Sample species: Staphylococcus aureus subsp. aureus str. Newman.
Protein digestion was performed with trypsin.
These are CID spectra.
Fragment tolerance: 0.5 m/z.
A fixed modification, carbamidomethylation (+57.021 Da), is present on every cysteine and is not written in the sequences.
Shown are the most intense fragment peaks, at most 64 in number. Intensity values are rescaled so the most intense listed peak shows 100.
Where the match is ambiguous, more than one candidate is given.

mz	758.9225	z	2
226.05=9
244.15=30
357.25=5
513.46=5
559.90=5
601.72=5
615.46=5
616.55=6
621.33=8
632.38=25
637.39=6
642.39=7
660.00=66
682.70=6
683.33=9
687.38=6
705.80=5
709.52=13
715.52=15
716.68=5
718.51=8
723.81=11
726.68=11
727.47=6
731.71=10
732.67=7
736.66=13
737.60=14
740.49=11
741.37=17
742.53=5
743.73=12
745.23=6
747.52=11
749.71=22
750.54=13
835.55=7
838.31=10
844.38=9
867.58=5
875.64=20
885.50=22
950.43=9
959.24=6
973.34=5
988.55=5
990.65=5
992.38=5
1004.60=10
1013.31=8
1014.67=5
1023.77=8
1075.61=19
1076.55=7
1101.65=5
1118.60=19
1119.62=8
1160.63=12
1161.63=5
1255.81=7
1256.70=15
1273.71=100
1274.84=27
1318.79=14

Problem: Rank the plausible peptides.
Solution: VVSLNEKDQFIPK (0.99)

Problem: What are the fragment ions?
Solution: 1273.71 -> b11, 660.00 -> y11^2, 244.15 -> y2, 1274.84 -> b11 M+1, 632.38 -> y5, 885.50 -> b8, 875.64 -> y7, 1118.60 -> y9, 1256.70 -> b11-17, 1318.79 -> y11, 709.52 -> y12^2, 1160.63 -> b10, 747.52 -> y6, 1004.60 -> y8, 1119.62 -> y9 M+1, 1255.81 -> b11-18, 642.39 -> b6, 616.55 -> y10^2, 637.39 -> b11^2, 867.58 -> b8-18, 615.46 -> y5-17, 559.90 -> y9^2, 357.25 -> y3, 513.46 -> b5, 1101.65 -> y9-17, 1161.63 -> b10 M+1

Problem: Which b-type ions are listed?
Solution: b5, b6, b8, b10 and b11.

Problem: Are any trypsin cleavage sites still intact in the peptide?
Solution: 1 found, after K7.